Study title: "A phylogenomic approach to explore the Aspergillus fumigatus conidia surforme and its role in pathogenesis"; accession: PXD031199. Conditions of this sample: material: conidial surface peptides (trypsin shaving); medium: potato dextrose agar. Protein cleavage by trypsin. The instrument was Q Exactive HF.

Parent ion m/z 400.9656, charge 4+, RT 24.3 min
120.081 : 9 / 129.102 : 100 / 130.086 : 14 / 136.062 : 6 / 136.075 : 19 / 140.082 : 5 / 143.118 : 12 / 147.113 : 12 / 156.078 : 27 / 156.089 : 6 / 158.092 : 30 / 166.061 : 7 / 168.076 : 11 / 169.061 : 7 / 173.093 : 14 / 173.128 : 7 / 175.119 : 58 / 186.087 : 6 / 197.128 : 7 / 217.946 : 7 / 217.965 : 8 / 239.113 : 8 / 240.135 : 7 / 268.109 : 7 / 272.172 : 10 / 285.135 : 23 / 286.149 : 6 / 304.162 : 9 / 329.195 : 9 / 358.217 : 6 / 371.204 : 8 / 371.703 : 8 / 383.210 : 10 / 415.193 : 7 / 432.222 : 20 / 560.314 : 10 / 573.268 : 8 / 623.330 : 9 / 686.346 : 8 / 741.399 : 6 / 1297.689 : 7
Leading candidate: QGAVTEREGLKQER (confidence 0.99)
PTMs: none | Monoisotopic mass: 1599.8329 Da | Bond coverage: 6 of 13 | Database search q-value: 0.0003 | Stretches of unproven order: Q1-G2, A3-V4, T5-L10
Assigned peaks: 175.119 is y(1) | 158.092 is a(2) | 432.222 is y(3) | 168.076 is b(2)-H2O | 560.314 is y(4) | 304.162 is y(2) | 623.330 is y(10)++ | 239.113 is b(3)-H2O | 415.193 is y(3)-NH3 | 169.061 is b(2)-NH3 | 1297.689 is b(12) | 286.149 is y(2)-H2O | 186.087 is b(2)